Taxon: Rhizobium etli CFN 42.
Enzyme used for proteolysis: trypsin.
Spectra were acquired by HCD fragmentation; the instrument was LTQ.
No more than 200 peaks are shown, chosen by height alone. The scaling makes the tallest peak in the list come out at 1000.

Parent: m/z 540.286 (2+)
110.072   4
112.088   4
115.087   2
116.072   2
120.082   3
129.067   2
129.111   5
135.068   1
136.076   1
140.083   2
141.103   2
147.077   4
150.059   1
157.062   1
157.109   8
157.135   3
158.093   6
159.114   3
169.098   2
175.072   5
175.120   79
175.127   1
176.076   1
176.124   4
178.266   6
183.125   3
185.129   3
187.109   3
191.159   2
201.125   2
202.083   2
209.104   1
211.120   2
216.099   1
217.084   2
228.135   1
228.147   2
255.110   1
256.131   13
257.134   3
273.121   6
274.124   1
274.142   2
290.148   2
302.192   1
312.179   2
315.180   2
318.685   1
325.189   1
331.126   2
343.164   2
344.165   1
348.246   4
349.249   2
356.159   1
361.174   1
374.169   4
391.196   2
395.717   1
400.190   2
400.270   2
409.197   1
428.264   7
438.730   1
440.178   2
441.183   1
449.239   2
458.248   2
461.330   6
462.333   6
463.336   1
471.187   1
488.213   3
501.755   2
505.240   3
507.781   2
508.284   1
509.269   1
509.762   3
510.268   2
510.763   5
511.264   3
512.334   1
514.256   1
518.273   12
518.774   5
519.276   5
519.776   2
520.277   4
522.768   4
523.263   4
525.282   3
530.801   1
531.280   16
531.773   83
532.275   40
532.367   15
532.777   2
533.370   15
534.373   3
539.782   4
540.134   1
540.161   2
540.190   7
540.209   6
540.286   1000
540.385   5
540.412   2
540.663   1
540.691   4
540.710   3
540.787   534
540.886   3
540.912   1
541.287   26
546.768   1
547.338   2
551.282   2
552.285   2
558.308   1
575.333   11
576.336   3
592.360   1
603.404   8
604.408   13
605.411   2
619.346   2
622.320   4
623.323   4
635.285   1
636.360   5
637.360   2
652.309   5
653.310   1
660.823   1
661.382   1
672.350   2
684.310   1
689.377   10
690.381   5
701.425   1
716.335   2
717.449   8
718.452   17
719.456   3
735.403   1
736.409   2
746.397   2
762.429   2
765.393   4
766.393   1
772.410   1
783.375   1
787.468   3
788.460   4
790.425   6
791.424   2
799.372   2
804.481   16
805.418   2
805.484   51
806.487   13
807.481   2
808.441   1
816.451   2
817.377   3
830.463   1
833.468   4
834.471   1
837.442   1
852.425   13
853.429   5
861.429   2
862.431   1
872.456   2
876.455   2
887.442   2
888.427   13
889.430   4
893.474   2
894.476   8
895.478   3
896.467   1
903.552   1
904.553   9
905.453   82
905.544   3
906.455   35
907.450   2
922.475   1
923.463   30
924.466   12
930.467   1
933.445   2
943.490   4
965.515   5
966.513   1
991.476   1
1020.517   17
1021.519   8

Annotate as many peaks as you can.
112.088 -> imm R-17, 120.082 -> imm F, 157.109 -> y1-18, 158.093 -> y1-17, 175.120 -> y1, 176.124 -> y1 isotope, 201.125 -> internal-SL, 211.120 -> b2-17, 216.099 -> internal-NT, 217.084 -> internal-TD, 228.147 -> b2, 273.121 -> y2-17, 274.124 -> y2-17 isotope, 290.148 -> y2, 315.180 -> b3, 331.126 -> internal-NTD, 374.169 -> y3-17, 391.196 -> y3, 395.717 -> b7(2+), 400.270 -> a4, 428.264 -> b4, 488.213 -> y4-17, 505.240 -> y4, 531.280 -> p-18(2+), 531.773 -> p-17(2+), 532.275 -> p-17(2+) isotope, 532.777 -> p-17(2+) 2nd isotope, 540.286 -> p(2+), 547.338 -> a5, 558.308 -> b5-17, 575.333 -> b5, 576.336 -> b5 isotope, 635.285 -> y5-17, 652.309 -> y5, 653.310 -> y5 isotope, 661.382 -> a6, 672.350 -> b6-17, 689.377 -> b6, 690.381 -> b6 isotope, 762.429 -> a7, 765.393 -> y6, 766.393 -> y6 isotope, 772.410 -> b7-18, 790.425 -> b7, 791.424 -> b7 isotope, 852.425 -> y7, 853.429 -> y7 isotope, 887.442 -> b8-18, 888.427 -> b8-17, 889.430 -> b8-17 isotope, 905.453 -> b8, 906.455 -> b8 isotope, 923.463 -> y8, 924.466 -> y8 isotope

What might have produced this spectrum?
  RASLFNTDR: 99%